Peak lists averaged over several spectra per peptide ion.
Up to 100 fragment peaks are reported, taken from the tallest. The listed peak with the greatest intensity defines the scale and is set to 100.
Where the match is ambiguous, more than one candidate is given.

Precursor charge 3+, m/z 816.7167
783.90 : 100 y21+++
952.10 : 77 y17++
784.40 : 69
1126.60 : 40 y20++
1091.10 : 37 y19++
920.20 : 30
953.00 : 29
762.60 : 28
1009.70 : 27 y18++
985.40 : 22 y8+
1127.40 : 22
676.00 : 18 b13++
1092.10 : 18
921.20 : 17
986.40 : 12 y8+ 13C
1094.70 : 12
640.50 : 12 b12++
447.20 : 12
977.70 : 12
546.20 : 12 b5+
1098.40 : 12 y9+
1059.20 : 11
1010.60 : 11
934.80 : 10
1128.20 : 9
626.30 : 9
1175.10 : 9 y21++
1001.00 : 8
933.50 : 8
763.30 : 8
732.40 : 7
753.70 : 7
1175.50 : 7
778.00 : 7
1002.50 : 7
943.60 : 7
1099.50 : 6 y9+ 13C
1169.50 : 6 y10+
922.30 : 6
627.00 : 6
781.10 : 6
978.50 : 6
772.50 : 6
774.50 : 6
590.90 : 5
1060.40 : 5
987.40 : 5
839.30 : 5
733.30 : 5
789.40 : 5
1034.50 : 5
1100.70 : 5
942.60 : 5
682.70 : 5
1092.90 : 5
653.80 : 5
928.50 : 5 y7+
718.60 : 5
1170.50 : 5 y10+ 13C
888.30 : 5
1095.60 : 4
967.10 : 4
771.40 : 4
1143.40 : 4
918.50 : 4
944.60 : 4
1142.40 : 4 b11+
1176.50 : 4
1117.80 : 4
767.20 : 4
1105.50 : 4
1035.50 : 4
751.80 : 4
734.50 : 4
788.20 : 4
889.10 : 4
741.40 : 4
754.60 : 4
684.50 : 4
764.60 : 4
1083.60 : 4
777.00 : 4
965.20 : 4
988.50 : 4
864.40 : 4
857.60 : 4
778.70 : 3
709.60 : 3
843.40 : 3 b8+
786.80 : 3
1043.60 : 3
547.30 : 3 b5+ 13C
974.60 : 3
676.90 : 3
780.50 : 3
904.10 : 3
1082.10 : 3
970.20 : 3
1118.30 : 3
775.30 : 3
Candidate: VPAYDPEAVAEHAIGM[+15.9949]M[+15.9949]MTLNR [0.55] / VPAYDPEAVAEHAIGM[+15.9949]MM[+15.9949]TLNR [0.40] / VPAYDPEAVAEHAIGMM[+15.9949]M[+15.9949]TLNR [0.05]
Same sequence; the site is what is uncertain.
From protein: D-lactate dehydrogenase (ldhA, P52643); Location: 97-118; Protein's organism: Escherichia coli

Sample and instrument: The sample was prepared from Escherichia coli. Fragmentation type: CID. Expect fragment mass errors of up to 0.5 m/z.